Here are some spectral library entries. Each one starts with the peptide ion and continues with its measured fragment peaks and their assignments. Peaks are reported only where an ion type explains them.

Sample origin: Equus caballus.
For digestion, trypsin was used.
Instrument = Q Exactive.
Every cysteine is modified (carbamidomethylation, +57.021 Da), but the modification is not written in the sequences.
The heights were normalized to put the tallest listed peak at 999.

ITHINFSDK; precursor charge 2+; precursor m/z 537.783
[
110.071;999 "immonium H"
120.081;363 "immonium F"
129.102;598 "y1-H2O"
130.086;421 "y1-NH3"
147.112;418 "y1"
187.144;86 "a2"
197.128;81 "b2-H2O"
215.138;113 "b2"
262.139;107 "y2"
352.197;61 "b3"
]
Confidence: 95%